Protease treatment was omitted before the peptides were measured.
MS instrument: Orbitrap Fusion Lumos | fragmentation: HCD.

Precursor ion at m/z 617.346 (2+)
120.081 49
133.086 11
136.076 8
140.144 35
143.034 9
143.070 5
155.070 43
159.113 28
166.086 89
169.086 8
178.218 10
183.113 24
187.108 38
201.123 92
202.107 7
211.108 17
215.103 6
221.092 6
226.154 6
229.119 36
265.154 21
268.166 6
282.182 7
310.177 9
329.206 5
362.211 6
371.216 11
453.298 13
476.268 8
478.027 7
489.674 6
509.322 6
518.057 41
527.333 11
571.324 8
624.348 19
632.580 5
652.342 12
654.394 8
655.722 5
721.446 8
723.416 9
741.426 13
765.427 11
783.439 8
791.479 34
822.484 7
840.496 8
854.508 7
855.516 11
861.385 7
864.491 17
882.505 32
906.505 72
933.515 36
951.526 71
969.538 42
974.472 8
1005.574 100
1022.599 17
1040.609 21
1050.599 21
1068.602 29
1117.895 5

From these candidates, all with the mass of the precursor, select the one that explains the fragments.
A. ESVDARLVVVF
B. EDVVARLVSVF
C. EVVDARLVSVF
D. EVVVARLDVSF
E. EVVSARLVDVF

The answer is C.

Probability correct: 99%
Marked peaks: y1 (166.09) | y2 (265.15) | y7 (791.48) | y8 (906.51) | y9 (1005.57) | b2 (229.12) | b7 (783.44) | b8 (882.51) | b9 (969.54) | b10 (1068.60) | b2-H2O (211.11) | b3-H2O (310.18) | b6-H2O (652.34) | b7-H2O (765.43) | b8-H2O (864.49) | b9-H2O (951.53) | b9-H2O^2+ (476.27) | b10-H2O (1050.60) | a2 (201.12) | a8 (854.51) | a10 (1040.61) | internal VS-CO (159.11) | internal VS (187.11) | internal VD (215.10) | immonium F (120.08)